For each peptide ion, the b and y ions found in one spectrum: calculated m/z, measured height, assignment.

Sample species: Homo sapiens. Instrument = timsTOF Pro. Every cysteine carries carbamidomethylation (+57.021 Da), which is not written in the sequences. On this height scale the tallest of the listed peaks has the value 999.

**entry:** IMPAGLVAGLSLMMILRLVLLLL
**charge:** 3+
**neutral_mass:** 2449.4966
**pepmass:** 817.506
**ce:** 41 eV
> 245.132=983 <b2>
> 245.186=999 <y2>
> 471.354=380 <y4>
> 570.422=634 <y5>
> 583.327=856 <b6>
> 682.396=682 <b7>
> 839.608=650 <y7>
> 1010.570=159 <b11>
> 1196.816=809 <y10>
> 1254.695=428 <b13>

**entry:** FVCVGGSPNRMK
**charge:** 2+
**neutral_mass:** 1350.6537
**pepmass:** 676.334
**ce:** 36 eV
> 247.144=126 <b2>
> 548.297=95 <y4>
> 620.286=185 <b6>
> 645.350=21 <y5>
> 707.318=86 <b7>
> 804.371=999 <b8>
> 1105.524=156 <y10>

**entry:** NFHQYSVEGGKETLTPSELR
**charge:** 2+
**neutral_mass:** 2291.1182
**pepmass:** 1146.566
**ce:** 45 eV
> 288.203=999 <y2>
> 399.178=388 <b3>
> 527.236=731 <b4>
> 601.330=388 <y5>
> 690.299=343 <b5>
> 702.378=850 <y6>
> 777.331=403 <b6>
> 815.462=716 <y7>
> 1005.442=194 <b8>
> 1062.464=179 <b9>
> 1477.671=418 <b13>

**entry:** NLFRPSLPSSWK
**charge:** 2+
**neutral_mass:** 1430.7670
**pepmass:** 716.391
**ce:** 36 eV
> 228.134=464 <b2>
> 333.192=689 <y2>
> 420.224=549 <y3>
> 507.256=886 <y4>
> 531.304=647 <b4>
> 604.309=999 <y5>
> 717.393=943 <y6>
> 828.473=577 <b7>
> 901.478=647 <y8>
> 1099.589=619 <b10>
> 1285.669=155 <b11>

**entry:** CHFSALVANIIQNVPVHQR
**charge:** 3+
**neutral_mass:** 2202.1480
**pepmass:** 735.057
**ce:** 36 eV
> 298.097=296 <b2>
> 303.178=301 <y2>
> 318.682=469 <y5^2+>
> 408.197=626 <b7^2+>
> 440.236=574 <y3>
> 443.716=272 <b8^2+>
> 445.165=354 <b3>
> 489.267=602 <y8^2+>
> 500.737=363 <b9^2+>
> 539.305=143 <y4>
> 545.809=244 <y9^2+>
> 557.279=244 <b10^2+>
> 602.352=191 <y10^2+>
> 603.234=502 <b5>
> 613.821=253 <b11^2+>
> 636.358=999 <y5>
> 694.891=57 <y12^2+>
> 716.318=583 <b6>
> 734.872=354 <b13^2+>
> 735.426=210 <y6>
> 784.406=464 <b14^2+>
> 815.387=268 <b7>
> 849.469=425 <y7>
> 880.002=163 <y16^2+>
> 886.424=344 <b8>
> 953.536=158 <y17^2+>
> 977.528=205 <y8>
> 1000.467=287 <b9>
> 1090.612=234 <y9>
> 1113.551=291 <b10>
> 1226.635=110 <b11>
> 1388.776=215 <y12>

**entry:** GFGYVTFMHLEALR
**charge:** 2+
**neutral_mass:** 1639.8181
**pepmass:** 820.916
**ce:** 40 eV
> 262.119=706 <b3>
> 288.203=467 <y2>
> 359.240=271 <y3>
> 425.182=510 <b4>
> 488.283=282 <y4>
> 524.250=109 <b5>
> 601.367=510 <y5>
> 625.298=532 <b6>
> 738.426=999 <y6>
> 772.366=554 <b7>
> 869.466=565 <y7>
> 903.407=489 <b8>
> 1016.535=239 <y8>
> 1040.466=228 <b9>
> 1117.582=130 <y9>
> 1216.651=434 <y10>

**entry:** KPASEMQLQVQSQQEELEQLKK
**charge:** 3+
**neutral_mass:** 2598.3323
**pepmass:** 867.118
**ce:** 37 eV
> 507.258=678 <b9^2+>
> 516.350=413 <y4>
> 572.814=999 <y9^2+>
> 644.307=126 <b6>
> 645.393=655 <y5>
> 664.337=678 <b12^2+>
> 680.359=126 <y11^2+>
> 885.450=597 <b8>
> 1016.562=253 <y8>
> 1042.502=609 <b18^2+>
> 1108.565=126 <y18^2+>
> 1144.621=241 <y9>
> 1187.600=689 <y20^2+>
> 1236.126=666 <y21^2+>
> 1359.711=115 <y11>

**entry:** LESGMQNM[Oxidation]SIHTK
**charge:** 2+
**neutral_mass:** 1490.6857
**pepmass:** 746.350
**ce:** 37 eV
> 243.134=287 <b2>
> 248.160=414 <y2>
> 330.166=510 <b3>
> 385.219=924 <y3>
> 387.187=829 <b4>
> 498.303=489 <y4>
> 518.228=786 <b5>
> 585.336=542 <y5>
> 646.286=106 <b6>
> 732.371=595 <y6>
> 846.414=999 <y7>
> 907.365=308 <b8>
> 974.472=361 <y8>
> 1105.513=340 <y9>
> 1162.534=266 <y10>
> 1249.566=266 <y11>

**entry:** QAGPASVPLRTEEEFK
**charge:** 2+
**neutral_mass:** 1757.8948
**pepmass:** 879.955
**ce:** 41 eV
> 294.181=681 <y2>
> 354.177=529 <b4>
> 423.224=482 <y3>
> 425.214=729 <b5>
> 512.246=259 <b6>
> 552.266=411 <y4>
> 611.315=999 <b7>
> 681.309=270 <y5>
> 938.458=270 <y7>
> 1148.595=118 <y9>
> 1207.643=141 <b12>
> 1247.663=129 <y10>
> 1405.732=270 <y12>
> 1502.785=129 <y13>
> 1559.806=118 <y14>

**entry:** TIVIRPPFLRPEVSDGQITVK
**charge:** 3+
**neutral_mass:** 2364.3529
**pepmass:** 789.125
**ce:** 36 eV
> 215.139=944 <b2>
> 246.181=616 <y2>
> 314.207=164 <b3>
> 347.229=424 <y3>
> 460.313=370 <y4>
> 519.329=999 <b9^2+>
> 583.393=479 <b5>
> 586.812=575 <y11^2+>
> 597.380=616 <b10^2+>
> 645.393=643 <y6>
> 710.427=356 <b12^2+>
> 721.404=753 <y13^2+>
> 760.420=657 <y7>
> 843.465=465 <y15^2+>
> 847.452=479 <y8>
> 860.991=274 <b15^2+>
> 889.502=712 <b16^2+>
> 946.520=274 <y9>
> 953.531=137 <b17^2+>
> 1010.073=150 <b18^2+>
> 1060.597=479 <b19^2+>
> 1110.131=137 <b20^2+>

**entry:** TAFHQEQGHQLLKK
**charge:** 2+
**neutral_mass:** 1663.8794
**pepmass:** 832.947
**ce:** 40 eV
> 275.208=999 <y2>
> 388.292=371 <y3>
> 457.219=819 <b4>
> 501.376=269 <y4>
> 585.278=640 <b5>
> 629.434=602 <y5>
> 714.321=141 <b6>
> 766.493=563 <y6>
> 823.515=359 <y7>
> 842.379=768 <b7>
> 899.401=563 <b8>
> 951.573=307 <y8>
> 1036.459=166 <b9>
> 1080.616=256 <y9>
> 1208.675=295 <y10>
> 1277.602=640 <b11>
> 1345.734=538 <y11>
> 1390.686=346 <b12>

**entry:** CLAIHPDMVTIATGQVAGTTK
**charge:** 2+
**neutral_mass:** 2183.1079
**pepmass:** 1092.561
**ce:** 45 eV
> 248.160=121 <y2>
> 274.122=999 <b2>
> 345.159=801 <b3>
> 406.230=307 <y4>
> 458.243=900 <b4>
> 477.267=329 <y5>
> 576.335=461 <y6>
> 595.302=395 <b5>
> 761.415=527 <y8>
> 807.382=746 <b7>
> 933.500=680 <y10>
> 1037.491=154 <b9>
> 1046.584=384 <y11>
> 1589.820=252 <y16>